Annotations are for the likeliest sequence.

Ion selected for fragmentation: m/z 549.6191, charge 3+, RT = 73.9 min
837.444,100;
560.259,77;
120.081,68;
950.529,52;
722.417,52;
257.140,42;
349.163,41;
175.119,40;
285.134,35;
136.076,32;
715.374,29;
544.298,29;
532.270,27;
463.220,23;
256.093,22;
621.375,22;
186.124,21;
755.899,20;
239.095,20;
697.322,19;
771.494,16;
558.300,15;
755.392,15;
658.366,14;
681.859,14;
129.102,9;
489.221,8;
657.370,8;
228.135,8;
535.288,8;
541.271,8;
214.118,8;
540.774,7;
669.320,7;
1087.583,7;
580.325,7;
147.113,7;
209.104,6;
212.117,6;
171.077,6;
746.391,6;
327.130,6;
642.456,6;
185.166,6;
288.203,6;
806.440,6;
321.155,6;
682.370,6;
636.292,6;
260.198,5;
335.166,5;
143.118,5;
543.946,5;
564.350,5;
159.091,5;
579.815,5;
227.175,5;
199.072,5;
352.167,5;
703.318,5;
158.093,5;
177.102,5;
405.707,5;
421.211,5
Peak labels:
mz,ion
120.08,imm. F
136.08,imm. Y
158.09,y1-NH3
175.12,y1
209.10,int(AH)
227.18,int(LL)
257.14,a2
285.13,b2
321.16,y2-NH3
349.16,b6(2+)
352.17,int(FGF)
405.71,b7(2+)
463.22,b8(2+)
489.22,b4
535.29,y9-H2O(2+)
543.95,prec-NH3(3+)
544.30,y9(2+)
560.26,b5
564.35,y4
579.82,y10(2+)
621.38,y5
669.32,a6
681.86,y12(2+)
697.32,b6
722.42,y6
746.39,y13-H2O(2+)
755.39,y13(2+)
755.90,y13(2+)+i
837.44,y7
950.53,y8
1087.58,y9
Candidates, best first: {"HFGFAHLDTGLLYR": 0.99}
Mods: none
Chemical formula: C78H111N21O19
Error: -0.6 ppm
Share of listed intensity explained: 70%
Backbone bonds with an ion: 10 of 13
Protein match: Cytidylate kinase (cmk, A1B8K6)
Species: Paracoccus denitrificans
Neutral mass: 1645.835 Da
Residues the ladder does not order: G3-F4, L11-Y13

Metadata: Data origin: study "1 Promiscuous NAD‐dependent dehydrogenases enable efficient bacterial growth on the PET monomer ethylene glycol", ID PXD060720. Sample: Paracoccus denitrificans SD1. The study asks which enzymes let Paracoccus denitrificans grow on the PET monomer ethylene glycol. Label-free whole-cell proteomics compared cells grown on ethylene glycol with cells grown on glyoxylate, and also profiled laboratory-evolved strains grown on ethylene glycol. The sample: material: cells. Protein cleavage by trypsin. Run on Orbitrap Exploris 480, fragmented with HCD.